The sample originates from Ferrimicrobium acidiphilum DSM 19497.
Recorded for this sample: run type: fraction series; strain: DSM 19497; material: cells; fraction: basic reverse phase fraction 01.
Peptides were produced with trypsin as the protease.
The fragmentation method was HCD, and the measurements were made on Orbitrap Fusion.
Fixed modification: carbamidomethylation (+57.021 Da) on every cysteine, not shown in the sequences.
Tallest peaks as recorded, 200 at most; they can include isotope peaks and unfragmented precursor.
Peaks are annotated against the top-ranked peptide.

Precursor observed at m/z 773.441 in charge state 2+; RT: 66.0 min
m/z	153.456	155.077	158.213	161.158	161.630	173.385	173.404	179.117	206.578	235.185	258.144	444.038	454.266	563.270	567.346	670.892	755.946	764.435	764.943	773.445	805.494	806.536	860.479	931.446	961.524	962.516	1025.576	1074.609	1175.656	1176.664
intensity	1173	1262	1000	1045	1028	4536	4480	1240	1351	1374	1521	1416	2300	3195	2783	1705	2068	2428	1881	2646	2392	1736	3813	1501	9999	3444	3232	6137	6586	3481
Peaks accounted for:
y5 563.27
y8 860.48
y9 961.52
y10 1074.61
y11 1175.66
b3 258.14
b5-18 454.27
b6-18 567.35
precursor-18(2+) 764.44
precursor(2+) 773.45
precursor-18(2+) 13C 764.94
y11 13C 1176.66
Hits:
  LGSLTLTALLSEAEK: 90%
Mods: none
Share of listed intensity explained: 57%
From protein: Integration host factor-like helix-two turn-helix domain-containing protein (FEAC_19520, A0A0D8FVS0)
Residues: 35-49
Taxon: Ferrimicrobium acidiphilum
Stretches of unproven order: L1-S3, A8-L10, S11-K15